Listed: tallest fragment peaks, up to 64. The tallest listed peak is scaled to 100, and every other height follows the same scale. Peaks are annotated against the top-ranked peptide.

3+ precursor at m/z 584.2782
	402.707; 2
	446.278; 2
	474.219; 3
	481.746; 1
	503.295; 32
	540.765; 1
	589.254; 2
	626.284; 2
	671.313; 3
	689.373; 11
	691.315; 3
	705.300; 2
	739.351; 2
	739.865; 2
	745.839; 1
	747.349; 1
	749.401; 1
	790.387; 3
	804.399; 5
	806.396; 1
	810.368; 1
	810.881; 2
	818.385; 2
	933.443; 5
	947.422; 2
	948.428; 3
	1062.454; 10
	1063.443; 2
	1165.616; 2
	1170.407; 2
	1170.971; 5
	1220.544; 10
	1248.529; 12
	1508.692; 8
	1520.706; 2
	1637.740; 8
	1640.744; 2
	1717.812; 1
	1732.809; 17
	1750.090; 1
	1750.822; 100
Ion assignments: y3 at 446.278 | y4 at 503.295 | y5 at 689.373 | y6 at 804.399 | y6^2+ at 402.707 | y7 at 933.443 | y8^2+ at 540.765 | y11 at 1508.692 | y12 at 1637.740 | b5 at 671.313 | b6 at 818.385 | b7 at 947.422 | b7^2+ at 474.219 | b8 at 1062.454 | b9 at 1248.529 | y11-H2O^2+ at 745.839 | y12-H2O^2+ at 810.368 | a6 at 790.387 | a9 at 1220.544 | parent at 1750.822
Top candidate: IEQHYFEDWGK(+86.04)GR (90%)
Modifications: hydroxyisobutyrylation on K11 | Elemental formula: C80H111N21O24 | Monoisotopic mass: 1749.8111 Da | Precursor error: +1.0 ppm | Matched intensity: 80% | Bond coverage: 8 of 12 | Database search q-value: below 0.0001 | Species: Mus musculus | Residues whose order the peaks leave open: Q3-Y5, K11-R13

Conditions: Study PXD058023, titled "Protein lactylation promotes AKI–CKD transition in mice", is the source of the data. organism=Mus musculus. Recorded for this sample: material: kidney. Cleaved with trypsin. The instrument in this experiment was timsTOF Pro. Where isotope peaks gave a fragment's charge, it was converted to its singly charged m/z.